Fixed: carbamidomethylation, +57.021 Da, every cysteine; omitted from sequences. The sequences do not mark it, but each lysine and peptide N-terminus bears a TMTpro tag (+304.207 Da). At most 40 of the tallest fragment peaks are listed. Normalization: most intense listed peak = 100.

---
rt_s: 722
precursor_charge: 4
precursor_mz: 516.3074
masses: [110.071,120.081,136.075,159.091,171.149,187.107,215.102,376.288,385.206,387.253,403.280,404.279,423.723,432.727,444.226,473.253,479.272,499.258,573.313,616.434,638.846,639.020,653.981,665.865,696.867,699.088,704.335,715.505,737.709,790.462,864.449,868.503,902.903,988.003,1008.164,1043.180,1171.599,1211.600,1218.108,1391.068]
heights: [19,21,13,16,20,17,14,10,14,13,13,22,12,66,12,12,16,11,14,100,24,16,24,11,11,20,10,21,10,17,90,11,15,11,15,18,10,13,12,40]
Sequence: VLVVADVVVPGHGPPFR (confidence 90%)
Calculated mass: 2061.2060 Da
Explained intensity: 53%
Bonds covered: 6 of 16
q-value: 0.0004
Precursor neutral mass: 2061.200 Da
Fragment matches: 573.313 is y5; 864.449 is y8; 432.727 is y8++; 638.846 is y12++; 404.279 is b1; 616.434 is b3; 715.505 is b4; 499.258 is y4-NH3; 376.288 is a1; 187.107 is internal DV-CO; 215.102 is internal DV; 385.206 is internal VVAD; 110.071 is immonium H; 120.081 is immonium F

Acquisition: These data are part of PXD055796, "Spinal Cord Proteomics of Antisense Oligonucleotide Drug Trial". Taxon: Homo sapiens. Protease for the digest: trypsin. Instrument used: Orbitrap Astral. Fragmentation used: HCD.